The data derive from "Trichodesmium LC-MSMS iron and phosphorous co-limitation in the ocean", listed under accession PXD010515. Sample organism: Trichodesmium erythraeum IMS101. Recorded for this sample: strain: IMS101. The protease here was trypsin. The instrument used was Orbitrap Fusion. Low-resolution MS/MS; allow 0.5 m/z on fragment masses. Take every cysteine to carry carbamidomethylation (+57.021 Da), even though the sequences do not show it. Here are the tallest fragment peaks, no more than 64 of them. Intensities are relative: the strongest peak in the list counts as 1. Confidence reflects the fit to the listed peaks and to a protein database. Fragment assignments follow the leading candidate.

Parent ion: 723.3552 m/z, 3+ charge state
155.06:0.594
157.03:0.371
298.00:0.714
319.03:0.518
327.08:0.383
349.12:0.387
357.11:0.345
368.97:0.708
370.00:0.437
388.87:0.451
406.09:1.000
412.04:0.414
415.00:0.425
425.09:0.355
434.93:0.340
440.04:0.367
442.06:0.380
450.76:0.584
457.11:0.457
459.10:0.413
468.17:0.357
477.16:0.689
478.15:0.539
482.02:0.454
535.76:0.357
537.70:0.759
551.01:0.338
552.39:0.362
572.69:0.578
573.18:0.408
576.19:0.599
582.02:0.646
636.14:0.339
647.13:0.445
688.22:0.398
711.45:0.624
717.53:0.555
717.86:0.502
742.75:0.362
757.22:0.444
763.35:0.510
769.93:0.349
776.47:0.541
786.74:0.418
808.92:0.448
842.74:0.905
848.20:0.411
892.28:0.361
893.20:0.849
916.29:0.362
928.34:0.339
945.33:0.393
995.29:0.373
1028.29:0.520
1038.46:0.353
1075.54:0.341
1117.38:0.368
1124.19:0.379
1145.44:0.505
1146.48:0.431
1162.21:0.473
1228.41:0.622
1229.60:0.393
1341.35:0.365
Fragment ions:
y(3)+ 319.03
y(4)+ 406.09
y(5)+ 477.16
y(6)+ 576.19
y(7)+ 647.13
precursor-H2O+++ 717.53
y(15)++ 742.75
y(17)++ 842.74
y(18)++ 892.28
y(10)+ 1028.29
y(12)+ 1228.41
y(12)+ M+1 1229.60
Likeliest peptide: QADAVLSAALEAIMDAVASGDK with a sodium ion in place of a proton (+21.982 Da) (unlocalised) (0.90)
Observed mass: 2167.044 Da